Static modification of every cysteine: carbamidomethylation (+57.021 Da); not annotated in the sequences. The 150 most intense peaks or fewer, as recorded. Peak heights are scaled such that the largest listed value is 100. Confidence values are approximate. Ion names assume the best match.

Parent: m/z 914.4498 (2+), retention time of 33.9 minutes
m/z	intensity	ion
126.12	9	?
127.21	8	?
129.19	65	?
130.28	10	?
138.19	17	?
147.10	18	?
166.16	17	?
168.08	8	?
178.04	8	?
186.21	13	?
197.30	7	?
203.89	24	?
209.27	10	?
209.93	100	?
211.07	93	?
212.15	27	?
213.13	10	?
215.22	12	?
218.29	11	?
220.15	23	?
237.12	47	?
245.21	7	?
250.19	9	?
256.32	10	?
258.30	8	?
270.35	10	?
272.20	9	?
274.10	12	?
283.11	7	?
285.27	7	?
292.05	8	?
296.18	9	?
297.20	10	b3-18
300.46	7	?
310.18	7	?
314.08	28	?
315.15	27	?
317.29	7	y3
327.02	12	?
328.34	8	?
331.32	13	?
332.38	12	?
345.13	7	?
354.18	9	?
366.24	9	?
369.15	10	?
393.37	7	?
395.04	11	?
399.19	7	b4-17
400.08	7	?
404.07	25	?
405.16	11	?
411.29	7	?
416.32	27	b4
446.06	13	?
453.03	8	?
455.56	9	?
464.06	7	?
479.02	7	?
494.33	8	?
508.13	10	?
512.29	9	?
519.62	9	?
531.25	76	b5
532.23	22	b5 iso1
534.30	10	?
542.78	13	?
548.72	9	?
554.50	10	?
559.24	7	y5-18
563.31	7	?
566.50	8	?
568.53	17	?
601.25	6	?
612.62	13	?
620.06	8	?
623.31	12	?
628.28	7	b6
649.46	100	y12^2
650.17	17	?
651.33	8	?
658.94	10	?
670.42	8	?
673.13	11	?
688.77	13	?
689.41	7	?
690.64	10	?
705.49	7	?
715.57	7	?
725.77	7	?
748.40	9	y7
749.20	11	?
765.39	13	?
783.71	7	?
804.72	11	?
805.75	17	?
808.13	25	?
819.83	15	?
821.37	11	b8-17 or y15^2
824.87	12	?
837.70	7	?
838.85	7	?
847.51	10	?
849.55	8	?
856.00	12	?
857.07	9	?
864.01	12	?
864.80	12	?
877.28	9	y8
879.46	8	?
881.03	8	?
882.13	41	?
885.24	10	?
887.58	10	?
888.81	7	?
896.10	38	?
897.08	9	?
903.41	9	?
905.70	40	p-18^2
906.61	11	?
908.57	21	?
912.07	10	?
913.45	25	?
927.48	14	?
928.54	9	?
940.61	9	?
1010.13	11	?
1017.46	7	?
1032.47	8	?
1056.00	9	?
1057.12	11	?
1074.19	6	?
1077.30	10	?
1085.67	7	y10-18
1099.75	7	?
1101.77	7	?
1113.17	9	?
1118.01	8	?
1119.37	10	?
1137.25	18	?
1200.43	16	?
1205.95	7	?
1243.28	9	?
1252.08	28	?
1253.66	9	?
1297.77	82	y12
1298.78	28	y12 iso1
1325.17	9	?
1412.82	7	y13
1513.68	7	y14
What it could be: {"DAKTDPPIIEGNMEAAR": 0.99}
Mods: none; Molecular formula: C76H126N22O28S; Share of listed intensity explained: 21%; Bond coverage: 7 of 16; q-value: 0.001; From protein: Contactin-1 (CNTN1, Q12860); Taxon: Homo sapiens; Observed mass: 1826.885 Da; Stretches of unproven order: D1-K3, P7-I9, G11-E14, A15-R17

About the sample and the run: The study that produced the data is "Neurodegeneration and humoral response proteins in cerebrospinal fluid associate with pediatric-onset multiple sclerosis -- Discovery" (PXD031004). Species sampled: Homo sapiens. The sample: material: cerebrospinal fluid; time: first demyelinating attack. The proteins had been digested by trypsin. Spectra from Orbitrap Fusion. The fragment scans are low resolution (about ±0.5 m/z).